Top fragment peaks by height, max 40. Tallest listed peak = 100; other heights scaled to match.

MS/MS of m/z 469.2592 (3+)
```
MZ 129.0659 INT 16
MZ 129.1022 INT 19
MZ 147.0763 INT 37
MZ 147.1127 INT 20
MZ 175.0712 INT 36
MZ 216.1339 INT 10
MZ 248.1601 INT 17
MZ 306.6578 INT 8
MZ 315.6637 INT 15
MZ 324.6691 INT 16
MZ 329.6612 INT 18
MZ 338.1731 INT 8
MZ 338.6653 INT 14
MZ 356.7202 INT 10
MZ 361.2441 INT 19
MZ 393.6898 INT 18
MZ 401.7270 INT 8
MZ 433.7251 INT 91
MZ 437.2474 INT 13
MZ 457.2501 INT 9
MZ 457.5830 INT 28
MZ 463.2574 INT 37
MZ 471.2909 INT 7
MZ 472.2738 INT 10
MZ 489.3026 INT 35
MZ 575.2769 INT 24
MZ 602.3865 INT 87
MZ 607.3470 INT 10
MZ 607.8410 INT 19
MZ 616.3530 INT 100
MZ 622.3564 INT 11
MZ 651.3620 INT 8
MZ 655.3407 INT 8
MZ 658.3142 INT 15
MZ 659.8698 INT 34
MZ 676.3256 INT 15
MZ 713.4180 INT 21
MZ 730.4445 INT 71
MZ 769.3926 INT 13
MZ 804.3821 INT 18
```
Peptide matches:
* SSSKNATQLQLTK [high, 99%]
Chemical formula: C58H104N18O22
Calculated mass: 1404.7573 Da
Backbone bonds with an ion: 9 of 12
Measured neutral mass: 1404.756 Da
Order not fixed by the main ion series: S3-A6
What each peak is: y1-18 at 129.1022 | a2 at 147.0763 | y1 at 147.1127 | b2 at 175.0712 | internal SK at 216.1339 | y2 at 248.1601 | b7-18^2 at 329.6612 | b7^2 at 338.6653 | y6-18^2 at 356.7202 | y3 at 361.2441 | b8-18^2 at 393.6898 | precursor-18^3 at 463.2574 | y4-18 at 471.2909 | y4-17 at 472.2738 | y4 at 489.3026 | b6 at 575.2769 | y5 at 602.3865 | y11-18^2 at 607.3470 | y11-17^2 at 607.8410 | y11^2 at 616.3530 | y12-17^2 at 651.3620 | b7-18 at 658.3142 | y12^2 at 659.8698 | b7 at 676.3256 | y6-17 at 713.4180 | y6 at 730.4445 | b8 at 804.3821

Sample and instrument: Conditions of this sample: run type: standard. Method used for fragmentation: HCD. The sample consists of synthetic peptides.